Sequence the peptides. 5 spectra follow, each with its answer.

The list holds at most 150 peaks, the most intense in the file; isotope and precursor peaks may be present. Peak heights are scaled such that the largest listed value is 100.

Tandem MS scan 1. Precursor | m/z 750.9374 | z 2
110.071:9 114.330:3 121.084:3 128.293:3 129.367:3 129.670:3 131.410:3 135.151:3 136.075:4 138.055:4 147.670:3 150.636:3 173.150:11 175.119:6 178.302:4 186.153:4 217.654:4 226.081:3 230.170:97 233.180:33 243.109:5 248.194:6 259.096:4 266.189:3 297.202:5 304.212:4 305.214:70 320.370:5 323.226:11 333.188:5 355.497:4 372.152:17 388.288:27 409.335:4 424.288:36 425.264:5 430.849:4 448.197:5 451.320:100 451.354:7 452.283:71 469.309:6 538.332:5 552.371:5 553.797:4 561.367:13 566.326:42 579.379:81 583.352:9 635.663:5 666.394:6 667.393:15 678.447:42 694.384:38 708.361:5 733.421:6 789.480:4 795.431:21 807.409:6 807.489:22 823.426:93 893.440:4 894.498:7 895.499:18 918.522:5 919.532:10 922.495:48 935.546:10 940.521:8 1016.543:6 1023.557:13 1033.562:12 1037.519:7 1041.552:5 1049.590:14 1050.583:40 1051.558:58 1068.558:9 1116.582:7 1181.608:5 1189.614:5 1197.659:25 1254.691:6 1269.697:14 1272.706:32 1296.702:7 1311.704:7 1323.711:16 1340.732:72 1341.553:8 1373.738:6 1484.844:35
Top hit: [TMTpro]-FNQEVQK[TMTpro] [almost certain, 99%]
Protein: Glutathione hydrolase 5 proenzyme (Ggt5, Q9Z2A9); Species: Mus musculus
Ions assigned: 135.151 tag reporter; 243.109 int(NQ); 305.214 intact tag; 372.152 int(NQE); 424.288 a1; 451.320 y1; 452.283 b1; 538.332 a2; 561.367 y2-H2O; 566.326 b2; 579.379 y2; 666.394 a3; 678.447 y3; 694.384 b3; 789.480 y4-H2O; 795.431 a4; 807.489 y4; 823.426 b4; 894.498 a5; 918.522 y5-NH3; 922.495 b5; 935.546 y5; 1049.590 y6

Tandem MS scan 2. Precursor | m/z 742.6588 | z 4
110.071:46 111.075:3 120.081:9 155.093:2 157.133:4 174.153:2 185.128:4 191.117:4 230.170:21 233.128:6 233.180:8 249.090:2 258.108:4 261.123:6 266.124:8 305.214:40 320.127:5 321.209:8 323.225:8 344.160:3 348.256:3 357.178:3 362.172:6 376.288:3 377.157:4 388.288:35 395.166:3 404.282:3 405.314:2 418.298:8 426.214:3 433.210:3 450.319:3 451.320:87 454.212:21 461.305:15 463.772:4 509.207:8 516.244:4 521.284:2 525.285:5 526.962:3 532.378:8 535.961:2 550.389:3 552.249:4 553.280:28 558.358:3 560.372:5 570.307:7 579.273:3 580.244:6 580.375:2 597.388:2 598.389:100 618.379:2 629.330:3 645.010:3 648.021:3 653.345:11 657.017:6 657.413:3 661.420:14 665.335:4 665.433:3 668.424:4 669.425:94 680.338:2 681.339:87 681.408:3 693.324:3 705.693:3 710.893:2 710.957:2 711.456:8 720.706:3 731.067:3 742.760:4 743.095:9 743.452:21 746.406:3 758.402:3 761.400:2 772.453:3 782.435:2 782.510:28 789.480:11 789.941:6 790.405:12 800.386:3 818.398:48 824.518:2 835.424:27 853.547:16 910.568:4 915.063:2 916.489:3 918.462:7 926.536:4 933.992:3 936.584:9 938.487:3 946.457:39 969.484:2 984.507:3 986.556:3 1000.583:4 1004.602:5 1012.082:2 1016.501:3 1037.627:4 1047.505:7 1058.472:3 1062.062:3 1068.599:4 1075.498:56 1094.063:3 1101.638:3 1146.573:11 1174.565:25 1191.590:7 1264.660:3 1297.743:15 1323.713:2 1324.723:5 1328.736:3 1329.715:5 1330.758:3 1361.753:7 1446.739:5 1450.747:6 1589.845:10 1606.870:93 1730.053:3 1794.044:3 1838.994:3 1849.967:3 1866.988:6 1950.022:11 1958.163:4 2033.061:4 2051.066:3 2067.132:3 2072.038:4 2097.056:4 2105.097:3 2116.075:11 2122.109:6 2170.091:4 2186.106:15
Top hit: [+304.2071]-C[+45.9877]VQHQEVK[+304.2071]PYTM[+15.9949]ALAFK[+304.2071] [highly likely, 90%]
Ions assigned: 110.071 H immonium; 111.075 H immonium iso1; 120.081 F immonium; 157.133 int(AL-CO); 185.128 int(AL); 233.128 int(PY-CO); 249.090 int(TM[+15.9949]); 258.108 int(QE); 261.123 int(PY); 266.124 int(QH); 305.214 intact tag; 320.127 int(TM[+15.9949]A); 344.160 int(PYT-H2O); 357.178 int(QEV); 362.172 int(PYT); 377.157 int(HQE-H2O); 395.166 int(HQE); 426.214 a1; 433.210 int(TM[+15.9949]AL); 451.320 y1; 454.212 b1; 509.207 int(PYTM[+15.9949]); 525.285 a2; 532.378 int(VK[+304.2071]); 553.280 b2; 579.273 b7-NH3(2+); 580.244 int(PYTM[+15.9949]A); 580.375 y2-H2O; 598.389 y2; 653.345 a3; 661.420 int(EVK[+304.2071]); 669.425 y3; 681.339 b3; 693.324 int(PYTM[+15.9949]AL); 705.693 b12(3+); 782.510 y4; 789.480 int(QEVK[+304.2071]); 790.405 a4; 800.386 b4-H2O; 818.398 b4; 853.547 y5; 918.462 a5; 933.992 b10(2+); 936.584 y6-CH4SO; 946.457 b5; 1000.583 y6; 1037.627 y7-CH4SO; 1047.505 a6; 1058.472 b6-NH3; 1075.498 b6; 1101.638 y7; 1146.573 a7; 1174.565 b7; 1297.743 y9-CH4SO; 1361.753 y9; 1589.845 b8-NH3; 1606.870 b8; 1730.053 y10-CH4SO; 1794.044 y10; 1838.994 a10; 1849.967 b10-NH3; 1866.988 b10; 1950.022 b11-H2O; 1958.163 y12-CH4SO; 2051.066 b12-CH4SO; 2097.056 b12-H2O; 2122.109 b13-CH4SO; 2186.106 b13

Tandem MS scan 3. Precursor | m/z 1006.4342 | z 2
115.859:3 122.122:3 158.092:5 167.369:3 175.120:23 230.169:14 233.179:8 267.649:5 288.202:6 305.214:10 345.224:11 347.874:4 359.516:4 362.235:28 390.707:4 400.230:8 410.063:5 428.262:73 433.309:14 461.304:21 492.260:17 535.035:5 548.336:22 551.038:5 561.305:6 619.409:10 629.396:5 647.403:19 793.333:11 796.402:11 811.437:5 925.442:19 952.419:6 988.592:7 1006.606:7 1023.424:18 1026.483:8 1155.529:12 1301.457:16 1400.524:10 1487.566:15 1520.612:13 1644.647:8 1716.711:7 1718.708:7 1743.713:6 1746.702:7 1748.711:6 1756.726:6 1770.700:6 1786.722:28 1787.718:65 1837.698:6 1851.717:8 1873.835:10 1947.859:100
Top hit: [+304.2071]-GVSVC[+45.9877]ETEC[+45.9877]TDM[+15.9949]GLR [highly likely, 90%]
Protein: Mitochondrial amidoxime reducing component 2 (Mtarc2, Q922Q1); Species: Mus musculus
Ions assigned: 158.092 y1-NH3; 175.120 y1; 288.202 y2; 305.214 intact tag; 345.224 y3; 362.235 b1; 428.262 y4-CH4SO; 433.309 a2; 461.304 b2; 492.260 y4; 548.336 b3; 619.409 a4; 629.396 b4-H2O; 647.403 b4; 793.333 y7-CH4SO; 796.402 b5; 925.442 b6; 1023.424 y9-CH4SO; 1026.483 b7; 1155.529 b8; 1301.457 y11-CH4SO; 1400.524 y12-CH4SO; 1487.566 y13-CH4SO; 1520.612 b11

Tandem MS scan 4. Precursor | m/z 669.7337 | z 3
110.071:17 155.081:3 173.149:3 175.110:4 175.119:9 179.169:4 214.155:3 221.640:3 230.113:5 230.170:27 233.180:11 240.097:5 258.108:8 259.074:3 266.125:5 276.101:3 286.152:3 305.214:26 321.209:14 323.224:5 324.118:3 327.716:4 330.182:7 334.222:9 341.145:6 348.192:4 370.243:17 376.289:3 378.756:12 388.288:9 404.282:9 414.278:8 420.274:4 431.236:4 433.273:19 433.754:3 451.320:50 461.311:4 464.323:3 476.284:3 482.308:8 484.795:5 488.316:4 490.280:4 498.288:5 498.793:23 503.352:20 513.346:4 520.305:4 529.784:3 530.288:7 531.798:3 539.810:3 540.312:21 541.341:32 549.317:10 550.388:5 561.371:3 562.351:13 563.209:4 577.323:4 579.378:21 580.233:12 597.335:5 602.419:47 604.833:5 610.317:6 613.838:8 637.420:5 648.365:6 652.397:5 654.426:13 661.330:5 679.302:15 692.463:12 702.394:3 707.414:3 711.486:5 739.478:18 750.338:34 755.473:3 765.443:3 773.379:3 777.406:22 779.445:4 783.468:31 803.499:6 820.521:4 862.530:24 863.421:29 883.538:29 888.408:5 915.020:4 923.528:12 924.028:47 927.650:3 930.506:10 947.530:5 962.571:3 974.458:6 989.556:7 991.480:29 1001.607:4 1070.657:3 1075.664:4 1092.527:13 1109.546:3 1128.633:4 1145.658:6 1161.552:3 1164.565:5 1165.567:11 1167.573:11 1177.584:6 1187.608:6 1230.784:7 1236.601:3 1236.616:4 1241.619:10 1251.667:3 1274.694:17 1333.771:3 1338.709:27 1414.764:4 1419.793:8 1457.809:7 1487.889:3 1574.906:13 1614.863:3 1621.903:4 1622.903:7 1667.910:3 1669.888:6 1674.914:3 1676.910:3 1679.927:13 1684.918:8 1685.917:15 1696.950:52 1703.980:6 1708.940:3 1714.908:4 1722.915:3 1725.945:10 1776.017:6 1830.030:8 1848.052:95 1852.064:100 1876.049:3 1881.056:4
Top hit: [TMTpro]-QSGAELVRPGASVK[TMTpro] [highly likely, 90%]
Ions assigned: 305.214 intact tag; 433.273 b1; 451.320 y1; 520.305 b2; 550.388 y2; 577.323 b3; 637.420 y3; 648.365 b4; 777.406 b5; 779.445 y13-NH3(2+); 862.530 y6; 989.556 b7; 1001.607 y7-NH3; 1128.633 b8-NH3; 1145.658 b8; 1230.784 y9; 1457.809 b12; 1487.889 y12; 1574.906 y13

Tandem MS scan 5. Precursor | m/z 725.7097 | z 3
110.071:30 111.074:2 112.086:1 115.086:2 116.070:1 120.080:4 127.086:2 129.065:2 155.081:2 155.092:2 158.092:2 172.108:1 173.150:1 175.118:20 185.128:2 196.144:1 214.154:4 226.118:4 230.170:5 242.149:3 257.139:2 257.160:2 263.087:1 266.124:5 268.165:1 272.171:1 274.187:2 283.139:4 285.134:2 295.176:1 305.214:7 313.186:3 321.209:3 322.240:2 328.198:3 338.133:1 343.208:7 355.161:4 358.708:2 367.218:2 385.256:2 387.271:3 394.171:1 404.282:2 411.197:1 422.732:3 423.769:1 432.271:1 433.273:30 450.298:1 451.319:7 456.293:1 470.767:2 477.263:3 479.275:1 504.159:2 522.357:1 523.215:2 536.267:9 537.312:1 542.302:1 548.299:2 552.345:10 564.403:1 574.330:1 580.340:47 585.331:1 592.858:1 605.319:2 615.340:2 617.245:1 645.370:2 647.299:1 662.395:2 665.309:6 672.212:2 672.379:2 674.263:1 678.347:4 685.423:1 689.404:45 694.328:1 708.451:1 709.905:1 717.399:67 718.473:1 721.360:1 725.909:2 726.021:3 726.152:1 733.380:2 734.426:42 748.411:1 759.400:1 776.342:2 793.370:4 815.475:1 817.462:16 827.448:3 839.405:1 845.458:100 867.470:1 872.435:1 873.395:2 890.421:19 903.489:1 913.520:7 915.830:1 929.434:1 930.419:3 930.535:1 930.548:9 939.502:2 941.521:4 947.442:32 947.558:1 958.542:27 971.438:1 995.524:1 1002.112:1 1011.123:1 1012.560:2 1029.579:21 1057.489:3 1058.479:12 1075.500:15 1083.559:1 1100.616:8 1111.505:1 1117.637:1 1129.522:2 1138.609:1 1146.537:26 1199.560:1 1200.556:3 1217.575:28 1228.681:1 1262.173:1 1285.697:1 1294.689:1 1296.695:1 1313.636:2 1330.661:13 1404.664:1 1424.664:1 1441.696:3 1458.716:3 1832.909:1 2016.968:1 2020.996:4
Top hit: [+304.2071]-QFHQLAAQGPQEC[+45.9877]LVR [highly likely, 90%]
Protein: Dysferlin (Dysf, Q9ESD7); Species: Mus musculus
Ions assigned: 110.071 H immonium; 111.074 H immonium iso1; 112.086 R-NH3 immonium; 120.080 F immonium; 127.086 int(GP-CO); 155.081 int(GP); 158.092 y1-NH3; 175.118 y1; 185.128 int(LA); 214.154 int(QL-CO); 226.118 int(PQ); 242.149 int(QL); 257.139 int(FH-CO); 257.160 y2-NH3; 263.087 int(C[+45.9877]L); 266.124 int(HQ); 274.187 y2; 283.139 int(QGP); 285.134 int(FH); 305.214 intact tag; 313.186 int(QLA); 355.161 int(PQE); 387.271 y3; 411.197 int(QGPQ); 433.273 b1; 470.767 b5-H2O(2+); 504.159 int(PQEC[+45.9877]); 536.267 y4; 542.302 b7-NH3(2+); 552.345 a2; 580.340 b2; 617.245 int(PQEC[+45.9877]L); 647.299 y5-H2O; 665.309 y5; 689.404 a3; 717.399 b3; 776.342 y6-NH3; 793.370 y6; 817.462 a4; 827.448 b4-H2O; 845.458 b4; 873.395 y7-NH3; 890.421 y7; 929.434 y8-H2O; 930.419 y8-NH3; 930.548 a5; 941.521 b5-NH3; 947.442 y8; 958.542 b5; 1012.560 b6-NH3; 1029.579 b6; 1057.489 y9-H2O; 1058.479 y9-NH3; 1075.500 y9; 1100.616 b7; 1146.537 y10; 1199.560 y11-H2O; 1200.556 y11-NH3; 1217.575 y11; 1228.681 b8; 1285.697 b9; 1313.636 y12-NH3; 1330.661 y12; 1441.696 y13-NH3; 1458.716 y13

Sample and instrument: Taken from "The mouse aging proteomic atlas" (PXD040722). The biological material was derived from Mus musculus. The peptides come from proteins digested with trypsin. Tandem mass spectra were obtained on Orbitrap Fusion Lumos.